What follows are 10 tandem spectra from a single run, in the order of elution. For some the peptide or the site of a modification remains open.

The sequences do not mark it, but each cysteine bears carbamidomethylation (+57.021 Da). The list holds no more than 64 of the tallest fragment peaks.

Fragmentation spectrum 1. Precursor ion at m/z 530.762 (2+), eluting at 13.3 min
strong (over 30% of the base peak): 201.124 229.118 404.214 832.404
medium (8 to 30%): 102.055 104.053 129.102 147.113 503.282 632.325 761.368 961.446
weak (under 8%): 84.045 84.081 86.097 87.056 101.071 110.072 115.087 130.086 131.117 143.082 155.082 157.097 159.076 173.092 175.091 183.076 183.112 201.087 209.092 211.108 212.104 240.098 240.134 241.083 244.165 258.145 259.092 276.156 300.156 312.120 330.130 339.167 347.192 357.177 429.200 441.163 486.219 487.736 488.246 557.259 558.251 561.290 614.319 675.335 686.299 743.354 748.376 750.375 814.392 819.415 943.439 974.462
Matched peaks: no ion series assigned
Proposed sequence: unidentified

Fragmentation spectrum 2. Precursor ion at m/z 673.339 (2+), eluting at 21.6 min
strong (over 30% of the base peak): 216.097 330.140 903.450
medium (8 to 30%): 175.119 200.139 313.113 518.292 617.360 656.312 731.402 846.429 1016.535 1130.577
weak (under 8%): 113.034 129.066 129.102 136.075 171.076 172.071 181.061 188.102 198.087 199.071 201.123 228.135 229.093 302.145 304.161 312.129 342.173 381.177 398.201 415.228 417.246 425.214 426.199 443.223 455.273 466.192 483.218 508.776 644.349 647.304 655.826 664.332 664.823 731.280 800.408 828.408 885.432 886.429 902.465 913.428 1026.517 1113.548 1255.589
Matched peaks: 175.119 [y1+ +R], 304.161 [y2+ +E], 417.246 [y3+ +L], 518.292 [y4+ +T], 617.360 [y5+ +V], 731.402 [y6+ +N], 846.429 [y7+ +N[Deamidated]], 903.450 [y8+ +G], 1016.535 [y9+ +L], 508.776 [y9++], 1130.577 [y10+ +N], 216.097 [b2+ +TN], 330.140 [b3+ +N], 443.223 [b4+ +L], 885.432 [y8-H2O+], 886.429 [y8-NH3+], 1113.548 [y10-NH3+], 198.087 [b2-H2O+], 199.071 [b2-NH3+], 312.129 [b3-H2O+], 313.113 [b3-NH3+], 425.214 [b4-H2O+], 426.199 [b4-NH3+], 483.218 [b5-NH3+], 188.102 [a2+], 302.145 [a3+], 415.228 [a4+], 664.332 [precursor-H2O++], 664.823 [precursor-NH3++], 200.139 [int NL-CO], 201.123 [int VT], 228.135 [int NL], 229.093 [int NN]
Proposed sequence: TNNLGN[Deamidated]NVTLER - 95%
Explained intensity: 84%; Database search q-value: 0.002

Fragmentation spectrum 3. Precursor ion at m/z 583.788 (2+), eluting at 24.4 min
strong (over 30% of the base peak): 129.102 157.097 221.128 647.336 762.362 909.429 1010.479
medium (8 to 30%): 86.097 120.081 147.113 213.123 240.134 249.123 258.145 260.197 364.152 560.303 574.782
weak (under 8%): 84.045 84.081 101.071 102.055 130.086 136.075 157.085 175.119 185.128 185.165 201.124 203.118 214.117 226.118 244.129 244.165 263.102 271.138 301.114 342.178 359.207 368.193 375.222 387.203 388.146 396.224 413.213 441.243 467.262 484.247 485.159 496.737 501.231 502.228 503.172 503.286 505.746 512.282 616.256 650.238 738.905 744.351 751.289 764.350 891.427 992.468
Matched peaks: no ion series assigned
Proposed sequence: not identified

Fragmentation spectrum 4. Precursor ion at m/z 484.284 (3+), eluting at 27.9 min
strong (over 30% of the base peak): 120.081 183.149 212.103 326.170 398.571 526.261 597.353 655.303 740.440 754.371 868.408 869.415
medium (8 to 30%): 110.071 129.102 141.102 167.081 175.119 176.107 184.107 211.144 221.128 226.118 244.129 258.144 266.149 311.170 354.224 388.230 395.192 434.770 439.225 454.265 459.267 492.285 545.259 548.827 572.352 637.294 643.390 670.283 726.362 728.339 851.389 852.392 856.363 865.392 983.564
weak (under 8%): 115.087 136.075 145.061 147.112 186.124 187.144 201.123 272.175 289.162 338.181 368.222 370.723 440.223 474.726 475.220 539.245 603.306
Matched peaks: no ion series assigned
Proposed sequence: unidentified

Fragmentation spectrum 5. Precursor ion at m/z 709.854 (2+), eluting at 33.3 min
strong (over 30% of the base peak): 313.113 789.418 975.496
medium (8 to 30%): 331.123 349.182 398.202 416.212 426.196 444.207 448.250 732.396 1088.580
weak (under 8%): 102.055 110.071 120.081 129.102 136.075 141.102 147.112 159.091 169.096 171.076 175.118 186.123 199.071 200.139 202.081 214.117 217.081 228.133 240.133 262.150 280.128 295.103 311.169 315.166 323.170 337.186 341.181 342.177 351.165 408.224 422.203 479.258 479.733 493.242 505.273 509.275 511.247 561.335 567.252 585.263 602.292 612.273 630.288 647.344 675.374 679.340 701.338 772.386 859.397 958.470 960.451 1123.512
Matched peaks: no ion series assigned
Proposed sequence: no reliable match

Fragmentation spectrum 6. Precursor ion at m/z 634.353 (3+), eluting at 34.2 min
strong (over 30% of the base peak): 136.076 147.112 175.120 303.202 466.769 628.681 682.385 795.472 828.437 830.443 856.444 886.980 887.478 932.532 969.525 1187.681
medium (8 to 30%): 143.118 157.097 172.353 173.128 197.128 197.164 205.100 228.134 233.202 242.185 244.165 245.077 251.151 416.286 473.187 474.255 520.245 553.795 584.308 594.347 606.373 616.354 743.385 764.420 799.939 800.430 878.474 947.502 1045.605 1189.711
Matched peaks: no ion series assigned
Proposed sequence: unknown

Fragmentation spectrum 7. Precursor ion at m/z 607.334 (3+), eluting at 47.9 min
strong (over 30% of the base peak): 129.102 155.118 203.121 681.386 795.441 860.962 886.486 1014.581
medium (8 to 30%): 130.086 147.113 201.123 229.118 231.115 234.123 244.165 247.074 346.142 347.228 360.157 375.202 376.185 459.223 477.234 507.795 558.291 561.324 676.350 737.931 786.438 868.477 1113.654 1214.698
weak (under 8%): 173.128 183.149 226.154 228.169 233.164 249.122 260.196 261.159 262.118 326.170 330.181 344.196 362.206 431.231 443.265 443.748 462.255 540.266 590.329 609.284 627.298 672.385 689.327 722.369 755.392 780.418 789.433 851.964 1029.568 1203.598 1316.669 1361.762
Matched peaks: 147.113 [y1+ +K], 260.196 [y2+ +I], 347.228 [y3+ +S], 561.324 [y5+ +AE[Methyl]], 676.350 [y6+ +D], 789.433 [y7+ +I], 886.486 [y8+ +P], 443.748 [y8++], 1014.581 [y9+ +K], 507.795 [y9++], 1113.654 [y10+ +V], 1214.698 [y11+ +T], 1361.762 [y12+ +F], 681.386 [y12++], 737.931 [y13++ +L], 795.441 [y14++ +D], 860.962 [y15++ +M], 231.115 [b2+ +VM], 346.142 [b3+ +D], 459.223 [b4+ +L], 129.102 [y1-H2O+], 130.086 [y1-NH3+], 868.477 [y8-H2O+], 672.385 [y12-H2O++], 786.438 [y14-H2O++], 851.964 [y15-H2O++], 689.327 [b6-H2O+], 203.121 [a2+], 431.231 [a4+], 173.128 [int TV-CO], 201.123 [int TV], 226.154 [int KP], 228.169 [int VK], 229.118 [int DL], 233.164 [int LF-CO], 247.074 [int MD], 249.122 [int FT], 261.159 [int LF], 326.170 [int PID], 344.196 [int LFT-H2O], 360.157 [int MDL], 362.206 [int LFT], 376.185 [int DLF], 477.234 [int DLFT], 540.266 [int PIDAE[Methyl]], 627.298 [int PIDAE[Methyl]S]
Proposed sequence: VMDLFTVKPIDAE[Methyl]SIK - 85% / something unlisted - 15%
Explained intensity: 79%; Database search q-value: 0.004

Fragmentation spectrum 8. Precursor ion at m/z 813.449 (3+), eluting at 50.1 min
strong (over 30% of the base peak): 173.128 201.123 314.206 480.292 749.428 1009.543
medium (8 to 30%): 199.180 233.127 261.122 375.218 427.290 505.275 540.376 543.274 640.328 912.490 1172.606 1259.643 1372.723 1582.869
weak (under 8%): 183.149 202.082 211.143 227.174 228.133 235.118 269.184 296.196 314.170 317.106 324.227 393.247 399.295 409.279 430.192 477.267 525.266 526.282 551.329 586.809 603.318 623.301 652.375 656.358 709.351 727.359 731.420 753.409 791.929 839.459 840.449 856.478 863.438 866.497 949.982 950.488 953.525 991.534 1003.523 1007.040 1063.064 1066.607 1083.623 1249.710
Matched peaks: no ion series assigned
Proposed sequence: unknown

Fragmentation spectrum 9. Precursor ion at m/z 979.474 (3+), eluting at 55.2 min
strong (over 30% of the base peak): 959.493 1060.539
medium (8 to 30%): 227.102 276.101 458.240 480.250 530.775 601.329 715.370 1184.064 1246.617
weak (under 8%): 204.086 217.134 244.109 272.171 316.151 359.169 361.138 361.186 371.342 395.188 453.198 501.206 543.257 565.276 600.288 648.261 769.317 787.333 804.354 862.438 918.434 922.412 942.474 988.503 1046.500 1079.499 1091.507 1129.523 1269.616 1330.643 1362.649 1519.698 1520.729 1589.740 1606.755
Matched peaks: 601.329 [y5+], 715.370 [y6+ +N], 862.438 [y7+ +F], 959.493 [y8+ +P], 480.250 [y8++], 1060.539 [y9+ +T], 530.775 [y9++], 1246.617 [y10+ +W], 1519.698 [y13+ +N[Deamidated]GT], 1606.755 [y14+ +S], 276.101 [b3+ +SGM], 804.354 [b8+], 1589.740 [b16+], 942.474 [y8-NH3+], 543.257 [b6-H2O+], 787.333 [b8-NH3+], 1129.523 [b11-NH3+], 227.102 [int PE], 316.151 [int LSN[Deamidated]], 359.169 [int PFN]
Proposed sequence: SGMITANELQTALSN[Deamidated]GTWTPFNPETVR - 85% / something unlisted - 15%
Explained intensity: 73%; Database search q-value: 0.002

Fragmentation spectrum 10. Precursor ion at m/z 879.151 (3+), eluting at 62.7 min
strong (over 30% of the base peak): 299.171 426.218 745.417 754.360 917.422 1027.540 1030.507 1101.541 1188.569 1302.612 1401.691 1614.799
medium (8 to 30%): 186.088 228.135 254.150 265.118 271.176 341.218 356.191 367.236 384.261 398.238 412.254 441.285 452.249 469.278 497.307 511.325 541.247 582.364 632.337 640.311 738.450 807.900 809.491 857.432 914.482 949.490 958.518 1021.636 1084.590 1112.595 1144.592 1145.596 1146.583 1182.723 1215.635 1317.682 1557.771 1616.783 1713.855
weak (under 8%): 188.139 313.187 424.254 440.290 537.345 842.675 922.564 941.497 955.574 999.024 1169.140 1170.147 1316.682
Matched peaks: no ion series assigned
Proposed sequence: no confident match

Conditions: Comparative proteomics of salivary glands from two phytophagous stink bugs, the invasive brown marmorated stink bug and the native southern green stink bug, to characterise salivary proteins potentially involved in plant-insect interactions. Salivary glands were dissected from mature females of each species and analysed by LC-MS/MS. Sample conditions: material: salivary glands (mature females); extract: soluble protein, trypsin digest. Digestion was done with trypsin. MS used: Q Exactive Plus.